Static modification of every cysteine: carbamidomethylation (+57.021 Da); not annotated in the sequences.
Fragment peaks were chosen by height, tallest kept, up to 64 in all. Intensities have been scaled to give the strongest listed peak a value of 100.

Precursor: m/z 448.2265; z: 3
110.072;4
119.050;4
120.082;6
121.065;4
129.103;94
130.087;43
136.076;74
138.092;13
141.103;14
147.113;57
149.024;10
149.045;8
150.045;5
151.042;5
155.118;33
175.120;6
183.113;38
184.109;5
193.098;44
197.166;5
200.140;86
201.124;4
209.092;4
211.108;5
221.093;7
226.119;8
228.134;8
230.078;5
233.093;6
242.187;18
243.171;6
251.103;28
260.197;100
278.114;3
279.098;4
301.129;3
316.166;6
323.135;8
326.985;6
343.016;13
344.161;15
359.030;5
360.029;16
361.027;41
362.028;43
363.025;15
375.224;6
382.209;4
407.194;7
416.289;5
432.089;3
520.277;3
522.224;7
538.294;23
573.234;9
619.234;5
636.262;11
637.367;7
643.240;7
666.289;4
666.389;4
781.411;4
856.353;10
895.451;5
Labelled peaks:
ion	m/z
y2	260.197
y1-H2O	129.103
a2	200.140
imm(Y)	136.076
y1	147.113
internal-GY-CO	193.098
y1-NH3	130.087
internal-YD-CO	251.103
y4	538.294
y2-H2O	242.187
b2	228.134
internal-DKY	407.194
internal-DKYD	522.224
internal-GY	221.093
y2-NH3	243.171
y3	375.224
y7	895.451
internal-ND	230.078
b2-NH3	211.108
internal-YD	279.098
y6	781.411
y6-H2O^2	382.209
y5	666.389
internal-YN	278.114
y4-H2O	520.277
Possible sequences:
#1 NLGYNDKYDLK	0.99
Formula: C60H91N15O20
Cleavages seen: 8 of 10
Species: Homo sapiens
Observed mass: 1341.658 Da
Residues whose order the peaks leave open: N1-L2, G3-Y4

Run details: The analysed material came from Homo sapiens. Digestion of the proteins employed trypsin. Ion dissociation was performed by HCD.